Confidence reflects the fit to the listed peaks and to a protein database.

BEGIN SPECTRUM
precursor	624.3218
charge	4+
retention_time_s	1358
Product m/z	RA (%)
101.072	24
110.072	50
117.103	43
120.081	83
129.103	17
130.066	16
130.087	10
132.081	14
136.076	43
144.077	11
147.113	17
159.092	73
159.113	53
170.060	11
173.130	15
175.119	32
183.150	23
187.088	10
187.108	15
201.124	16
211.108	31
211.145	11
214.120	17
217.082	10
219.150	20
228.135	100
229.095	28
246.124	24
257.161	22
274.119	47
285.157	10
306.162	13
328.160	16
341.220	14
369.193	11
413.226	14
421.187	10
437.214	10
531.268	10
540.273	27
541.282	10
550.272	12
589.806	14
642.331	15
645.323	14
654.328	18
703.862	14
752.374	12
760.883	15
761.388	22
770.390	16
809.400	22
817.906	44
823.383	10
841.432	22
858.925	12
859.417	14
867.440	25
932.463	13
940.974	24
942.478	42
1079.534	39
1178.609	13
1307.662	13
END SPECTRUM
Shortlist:
1) VQISWFVNNVEVHTAQTQTHR (confidence 99%)
Calculated mass: 2493.2513 Da
Mass error: +2.7 ppm
Measured neutral mass: 2493.258 Da
Residues whose order the peaks leave open: V1-Q2, S4-W5, T19-H20
Fragment annotation: b2+ (228.135) | imm(F) (120.081) | imm(W) (159.092) | imm(H) (110.072) | internal-SW (274.119) | y14++ (817.906) | y8+ (942.478) | y9+ (1079.534) | y1+ (175.119) | b2-NH3+ (211.108) | internal-NN (229.095) | y9++ (540.273) | y15++ (867.440) | y16++ (940.974) | internal-SW-CO (246.124) | imm(Q) (101.072) | y13++ 13C (761.388) | y7+ (841.432) | y11++ (654.328) | internal-VN (214.120) | internal-IS (201.124) | y6+ (770.390) | internal-VNN (328.160) | internal-IS-CO (173.130) | y5+ (642.331) | y13++ (760.883) | y11-H2O++ (645.323) | y12++ (703.862) | b3+ (341.220) | y10++ (589.806) | y3+ (413.226) | y10+ (1178.609) | y16-NH3++ (932.463) | y15-NH3++ (858.925) | y9-H2O++ (531.268) | y4+ (541.282) | internal-SWF (421.187)

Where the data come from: The sample was digested using trypsin. The fragmentation method was HCD, and the measurements were made on Q Exactive HF.